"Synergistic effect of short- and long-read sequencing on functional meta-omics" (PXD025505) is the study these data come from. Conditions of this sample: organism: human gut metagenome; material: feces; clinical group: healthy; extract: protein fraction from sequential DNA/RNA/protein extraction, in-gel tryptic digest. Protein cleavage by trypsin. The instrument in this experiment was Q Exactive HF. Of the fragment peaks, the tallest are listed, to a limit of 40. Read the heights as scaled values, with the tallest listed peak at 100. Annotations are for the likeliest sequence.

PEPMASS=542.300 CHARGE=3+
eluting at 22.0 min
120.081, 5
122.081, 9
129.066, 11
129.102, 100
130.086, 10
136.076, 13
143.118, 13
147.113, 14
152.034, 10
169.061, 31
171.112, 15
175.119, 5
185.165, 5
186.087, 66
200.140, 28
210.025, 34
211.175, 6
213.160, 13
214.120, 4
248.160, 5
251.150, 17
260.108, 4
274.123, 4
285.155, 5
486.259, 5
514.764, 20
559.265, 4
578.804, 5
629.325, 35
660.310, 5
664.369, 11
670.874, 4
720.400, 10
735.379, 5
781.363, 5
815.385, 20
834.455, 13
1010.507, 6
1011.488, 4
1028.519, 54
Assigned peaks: y1 +K 147.113 | y2 +T 248.160 | y4 +C[Propionamide]H 559.265 | y5 +T 660.310 | y9 1028.519 | y9²⁺ 514.764 | y12²⁺ +LAK 670.874 | y13²⁺ +V 720.400 | b2 +GQ 186.087 | b3 +V 285.155 | y1-H2O 129.102 | y1-NH3 130.086 | y9-H2O 1010.507 | y9-NH3 1011.488 | b2-NH3 169.061
Possible sequences:
#1 GQVLAKPGTLTC[Propionamide]HTK (prob. 75%)
#2 none of these (prob. 25%)
Neutral mass: 1623.878 Da